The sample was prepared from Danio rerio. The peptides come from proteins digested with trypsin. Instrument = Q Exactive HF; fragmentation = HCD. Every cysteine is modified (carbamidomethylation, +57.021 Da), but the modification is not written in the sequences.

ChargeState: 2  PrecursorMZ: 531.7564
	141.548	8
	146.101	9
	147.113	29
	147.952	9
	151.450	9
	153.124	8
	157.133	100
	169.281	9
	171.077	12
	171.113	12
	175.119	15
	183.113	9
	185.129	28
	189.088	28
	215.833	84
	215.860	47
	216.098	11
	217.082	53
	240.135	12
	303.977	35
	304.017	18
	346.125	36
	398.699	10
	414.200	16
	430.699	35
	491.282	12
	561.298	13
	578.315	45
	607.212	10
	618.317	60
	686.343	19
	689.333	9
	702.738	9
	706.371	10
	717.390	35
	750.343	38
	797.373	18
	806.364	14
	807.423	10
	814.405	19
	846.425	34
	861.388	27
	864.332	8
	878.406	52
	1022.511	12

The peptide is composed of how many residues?
Length: 10 residues.

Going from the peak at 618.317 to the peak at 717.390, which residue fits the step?
With a residue mass of 99.068, valine (V) matches the gap of 99.073.

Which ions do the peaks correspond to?
175.119  y1
189.088  a2
217.082  b2
346.125  b3
561.298  y5
618.317  y6
717.390  y7
846.425  y8

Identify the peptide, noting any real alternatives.
SEEVGTVGER
Posterior probability: 99%
Alternative assignments: nothing close

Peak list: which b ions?
b2 and b3.

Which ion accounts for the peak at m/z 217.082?
You are looking at b2 at m/z 217.082, which corresponds to the first 2 residues (SE), charge 1+.

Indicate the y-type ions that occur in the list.
y1, y5, y6, y7 and y8.

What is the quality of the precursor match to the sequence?
The calculated value is m/z 531.7567, and the resulting error is -0.6 ppm.